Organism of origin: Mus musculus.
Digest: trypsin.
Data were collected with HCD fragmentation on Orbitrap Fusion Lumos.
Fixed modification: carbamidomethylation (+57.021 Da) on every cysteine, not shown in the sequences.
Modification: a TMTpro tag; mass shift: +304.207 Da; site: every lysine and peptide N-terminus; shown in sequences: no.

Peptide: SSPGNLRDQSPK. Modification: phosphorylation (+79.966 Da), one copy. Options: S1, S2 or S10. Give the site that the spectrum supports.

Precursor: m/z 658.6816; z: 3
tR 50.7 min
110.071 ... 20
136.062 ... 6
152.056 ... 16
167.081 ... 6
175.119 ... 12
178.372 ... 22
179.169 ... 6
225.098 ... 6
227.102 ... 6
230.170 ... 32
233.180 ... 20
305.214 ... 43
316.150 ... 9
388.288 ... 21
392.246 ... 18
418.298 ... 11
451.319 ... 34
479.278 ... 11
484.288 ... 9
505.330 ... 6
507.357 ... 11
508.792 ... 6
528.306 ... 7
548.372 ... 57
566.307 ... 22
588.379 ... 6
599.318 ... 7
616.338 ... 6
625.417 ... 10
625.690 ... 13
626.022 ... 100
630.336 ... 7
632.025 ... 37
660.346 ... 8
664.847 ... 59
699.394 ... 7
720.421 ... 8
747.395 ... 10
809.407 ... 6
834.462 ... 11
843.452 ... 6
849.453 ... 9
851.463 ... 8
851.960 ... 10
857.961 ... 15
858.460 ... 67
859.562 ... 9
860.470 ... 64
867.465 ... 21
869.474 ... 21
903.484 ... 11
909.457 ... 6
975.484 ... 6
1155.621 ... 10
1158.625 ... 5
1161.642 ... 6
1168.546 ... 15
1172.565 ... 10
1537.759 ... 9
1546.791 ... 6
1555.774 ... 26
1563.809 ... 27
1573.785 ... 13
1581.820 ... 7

Site: S10. Peptide: SSPGNLRDQS(ph)PK. A fit to b2 at 479.278, b8(2+) at 566.307 and b5 at 747.395 is obtained with S10 and not with S2. b1 at 392.246, b2 at 479.278 and b8(2+) at 566.307 can be matched with the modification on S10, but not with it on S1.

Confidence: 99%
Identified fragments:
| m/z | ion |
|---|---|
| 305.214 | whole tag |
| 392.246 | b1 |
| 451.319 | y1 |
| 479.278 | b2 |
| 508.792 | b7(2+) |
| 548.372 | y2 |
| 566.307 | b8(2+) |
| 626.022 | parent-H3PO4(3+) |
| 630.336 | b9(2+) |
| 664.847 | b10-H3PO4(2+) |
| 699.394 | y10-H3PO4(2+) |
| 747.395 | b5 |
| 843.452 | b6-NH3 |